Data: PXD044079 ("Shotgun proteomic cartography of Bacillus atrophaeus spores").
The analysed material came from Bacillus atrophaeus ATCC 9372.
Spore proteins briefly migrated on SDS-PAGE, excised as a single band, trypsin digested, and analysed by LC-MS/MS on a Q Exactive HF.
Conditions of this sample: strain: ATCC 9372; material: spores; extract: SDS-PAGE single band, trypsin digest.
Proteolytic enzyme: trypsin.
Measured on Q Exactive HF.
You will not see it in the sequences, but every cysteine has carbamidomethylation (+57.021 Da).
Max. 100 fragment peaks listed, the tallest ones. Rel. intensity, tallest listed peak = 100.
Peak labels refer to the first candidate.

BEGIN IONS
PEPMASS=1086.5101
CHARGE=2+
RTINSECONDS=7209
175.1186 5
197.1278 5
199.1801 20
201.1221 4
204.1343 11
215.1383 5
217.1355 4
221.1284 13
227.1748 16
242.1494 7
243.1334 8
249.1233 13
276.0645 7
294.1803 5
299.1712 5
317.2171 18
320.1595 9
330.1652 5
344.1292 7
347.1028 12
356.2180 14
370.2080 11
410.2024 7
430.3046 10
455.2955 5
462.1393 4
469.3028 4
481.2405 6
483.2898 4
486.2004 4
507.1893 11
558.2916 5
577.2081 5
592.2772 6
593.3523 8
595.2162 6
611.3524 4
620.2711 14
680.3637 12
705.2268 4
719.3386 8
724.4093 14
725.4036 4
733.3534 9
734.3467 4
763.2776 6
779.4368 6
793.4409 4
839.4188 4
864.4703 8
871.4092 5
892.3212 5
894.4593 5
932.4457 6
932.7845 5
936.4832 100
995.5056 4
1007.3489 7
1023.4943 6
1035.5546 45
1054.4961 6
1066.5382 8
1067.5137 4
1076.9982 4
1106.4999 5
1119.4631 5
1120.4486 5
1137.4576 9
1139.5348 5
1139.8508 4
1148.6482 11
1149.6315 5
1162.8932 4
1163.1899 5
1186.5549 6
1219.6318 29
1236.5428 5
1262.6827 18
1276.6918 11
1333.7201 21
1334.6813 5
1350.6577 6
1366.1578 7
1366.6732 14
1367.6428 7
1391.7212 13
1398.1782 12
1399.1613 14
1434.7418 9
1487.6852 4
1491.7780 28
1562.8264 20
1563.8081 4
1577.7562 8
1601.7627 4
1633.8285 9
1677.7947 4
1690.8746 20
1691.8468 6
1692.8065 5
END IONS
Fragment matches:
y2: 204.1343
y3: 317.2171
y4: 430.3046
y6: 724.4093
y7: 839.4188
y8: 936.4832
y9: 1035.5546
y10: 1148.6482
y11: 1262.6827
y12: 1391.7212
y14: 1692.8065
b2: 249.1233
b3: 320.1595
b5: 595.2162
b9: 1137.4576
b10: 1236.5428
b5-H2O: 577.2081
b6-H2O: 763.2776
b7-H2O: 892.3212
b8-NH3: 1007.3489
b9-H2O: 1119.4631
b9-NH3: 1120.4486
a2: 221.1284
int(PDM): 344.1292
int(ACD): 347.1028
int(PDMY): 507.1893
int(PDMYI): 620.2711
int(PDMYIL): 733.3534
Call: TFACDWENIVPDMYILGK
Estimated confidence: secure, 99%
Chemical formula: C99H146N22O29S2
Monoisotopic mass: 2171.0067 Da
Mass error: -0.5 ppm
Backbone bonds with an ion: 14 of 17
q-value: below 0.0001
Observed mass: 2171.006 Da
Residues the ladder does not order: T1-F2, M13-Y14, G17-K18
Further peaks fit a co-eluting peptide: ALQGLGAAGTGPIAMALSADLFK, charge 2, m/z 1087.09; its peaks: y2 294.1803, b4 370.2080, b5 483.2898, b7 611.3524, y6 680.3637, y7 793.4409, y12 1276.6918, y13 1333.7201, y15 1491.7780, y16 1562.8264, y18 1690.8746